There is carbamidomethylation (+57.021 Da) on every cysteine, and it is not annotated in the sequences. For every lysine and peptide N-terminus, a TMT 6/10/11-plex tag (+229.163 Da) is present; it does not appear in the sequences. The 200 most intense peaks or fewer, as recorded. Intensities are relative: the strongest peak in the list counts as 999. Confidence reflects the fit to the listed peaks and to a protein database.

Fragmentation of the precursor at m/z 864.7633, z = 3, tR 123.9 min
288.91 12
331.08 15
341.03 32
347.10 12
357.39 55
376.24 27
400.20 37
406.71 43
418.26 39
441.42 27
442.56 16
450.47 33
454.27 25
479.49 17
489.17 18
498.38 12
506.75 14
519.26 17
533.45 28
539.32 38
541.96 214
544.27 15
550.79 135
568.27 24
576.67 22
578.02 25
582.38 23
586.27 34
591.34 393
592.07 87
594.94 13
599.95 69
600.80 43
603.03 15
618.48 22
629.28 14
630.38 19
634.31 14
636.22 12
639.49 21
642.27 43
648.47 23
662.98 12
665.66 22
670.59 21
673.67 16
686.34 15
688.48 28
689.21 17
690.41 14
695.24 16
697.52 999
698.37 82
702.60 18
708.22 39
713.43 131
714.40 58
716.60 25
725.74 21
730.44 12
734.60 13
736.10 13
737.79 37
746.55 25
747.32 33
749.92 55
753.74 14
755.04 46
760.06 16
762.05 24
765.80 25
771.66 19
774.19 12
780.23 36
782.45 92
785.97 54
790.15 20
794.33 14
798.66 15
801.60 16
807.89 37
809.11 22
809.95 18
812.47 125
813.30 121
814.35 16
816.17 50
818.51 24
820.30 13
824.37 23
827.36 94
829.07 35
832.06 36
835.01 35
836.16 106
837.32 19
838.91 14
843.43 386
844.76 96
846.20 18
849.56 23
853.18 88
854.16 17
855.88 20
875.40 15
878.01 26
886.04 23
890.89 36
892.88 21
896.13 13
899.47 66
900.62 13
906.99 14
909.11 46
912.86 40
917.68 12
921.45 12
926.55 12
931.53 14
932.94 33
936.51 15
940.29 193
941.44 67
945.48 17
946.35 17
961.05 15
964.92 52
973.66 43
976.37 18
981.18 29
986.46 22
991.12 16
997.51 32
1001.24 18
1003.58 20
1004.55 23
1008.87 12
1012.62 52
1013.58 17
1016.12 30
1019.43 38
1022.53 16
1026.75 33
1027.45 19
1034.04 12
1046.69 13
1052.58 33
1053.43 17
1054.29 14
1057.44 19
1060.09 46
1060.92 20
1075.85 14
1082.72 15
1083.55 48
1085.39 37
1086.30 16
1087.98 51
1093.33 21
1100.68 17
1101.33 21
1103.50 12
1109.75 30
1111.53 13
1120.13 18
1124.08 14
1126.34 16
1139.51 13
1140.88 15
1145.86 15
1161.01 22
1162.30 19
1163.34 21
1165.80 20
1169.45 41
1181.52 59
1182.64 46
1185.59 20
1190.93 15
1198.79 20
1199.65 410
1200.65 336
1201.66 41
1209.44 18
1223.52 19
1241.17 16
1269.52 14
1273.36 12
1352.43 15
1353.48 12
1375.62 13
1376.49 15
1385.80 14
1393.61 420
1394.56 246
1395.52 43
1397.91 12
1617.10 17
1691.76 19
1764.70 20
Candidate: LSLVAVSNSVPQDICCMAADGR
Probability: 0.90
Competing matches: none found
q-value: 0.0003
Protein's organism: Homo sapiens
Neutral mass: 2591.268 Da
Order not shown by the fragments: L1-A5, N8-S9, P11-I14, C16-A18, A19-R22
Assigned peaks: 418.26 [y4] | 780.23 [y7 +CMA] | 940.29 [y8 +C] | 1393.61 [y12] | 697.52 [y12++] | 890.89 [y16++] | 713.43 [b5] | 812.47 [b6 +V] | 899.47 [b7 +S] | 550.79 [b9++ +NS] | 1199.65 [b10 +V] | 827.36 [b14++] | 1087.98 [b18++] | 1083.55 [b9-NH3] | 541.96 [b9-H2O++] | 714.40 [b5 M+1] | 900.62 [b7 M+1] | 941.44 [y8 M+1] | 1200.65 [b10 M+1] | 1394.56 [y12 M+1]

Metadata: Origin (species): Homo sapiens. Sample conditions: fraction: 18. The proteins had been digested by trypsin. Note that the data were acquired on Orbitrap Fusion Lumos with CID fragmentation. Fragment tolerance: 0.5 m/z.